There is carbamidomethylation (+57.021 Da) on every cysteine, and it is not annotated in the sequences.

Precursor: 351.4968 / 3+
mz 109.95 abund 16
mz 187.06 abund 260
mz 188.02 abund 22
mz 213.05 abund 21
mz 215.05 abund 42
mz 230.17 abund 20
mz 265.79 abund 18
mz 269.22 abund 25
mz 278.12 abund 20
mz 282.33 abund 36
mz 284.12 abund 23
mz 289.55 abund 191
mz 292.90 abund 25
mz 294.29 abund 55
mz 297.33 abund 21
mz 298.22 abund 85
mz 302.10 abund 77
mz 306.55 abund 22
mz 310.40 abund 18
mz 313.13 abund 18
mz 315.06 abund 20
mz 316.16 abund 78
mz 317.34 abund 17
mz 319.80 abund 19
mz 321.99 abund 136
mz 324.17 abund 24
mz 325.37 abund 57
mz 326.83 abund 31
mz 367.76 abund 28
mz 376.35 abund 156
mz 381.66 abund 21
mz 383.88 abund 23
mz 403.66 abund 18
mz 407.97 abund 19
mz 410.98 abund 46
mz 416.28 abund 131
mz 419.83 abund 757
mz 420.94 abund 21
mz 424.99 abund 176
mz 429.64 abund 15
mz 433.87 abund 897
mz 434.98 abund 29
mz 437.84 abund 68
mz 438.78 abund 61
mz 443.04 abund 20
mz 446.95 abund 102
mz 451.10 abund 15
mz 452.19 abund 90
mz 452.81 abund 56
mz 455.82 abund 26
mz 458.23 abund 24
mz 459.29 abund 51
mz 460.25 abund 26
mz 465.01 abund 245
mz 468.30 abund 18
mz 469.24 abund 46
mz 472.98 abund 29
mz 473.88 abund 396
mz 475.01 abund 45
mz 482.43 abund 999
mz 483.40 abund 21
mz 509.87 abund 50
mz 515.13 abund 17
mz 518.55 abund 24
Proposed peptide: DVHNERDPA
Match probability: 99%
Other candidates: none in contention
Modified residues: none; Formula: C42H65N15O17; Calculated monoisotopic mass: 1051.4683 Da; Error: +0.3 ppm; Bond coverage: 5 of 8; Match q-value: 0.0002; Order not shown by the fragments: D1-V2, H3-E5
Peak assignments: y2+ (187.06), b2+ (215.05), b5++ (298.22), y3+ (302.10), b8+++ (321.99), a3+ (324.17), b6++ (376.35), y7++ (419.83), b7++ (433.87), y4+ (458.23), b8++ (482.43)

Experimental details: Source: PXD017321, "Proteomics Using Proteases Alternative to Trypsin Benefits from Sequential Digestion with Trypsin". The specimen is from Schizosaccharomyces pombe OY26. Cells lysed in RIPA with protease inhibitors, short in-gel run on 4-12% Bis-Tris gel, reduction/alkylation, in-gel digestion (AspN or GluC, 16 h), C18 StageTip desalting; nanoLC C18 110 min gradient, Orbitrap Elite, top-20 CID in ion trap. Sample details: strain: oy26; material: whole cell lysate; extract: in-gel digest with AspN. The peptides come from proteins digested with Asp-N. Instrument: LTQ Orbitrap Elite, CID. Low-resolution MS/MS; allow 0.5 m/z on fragment masses.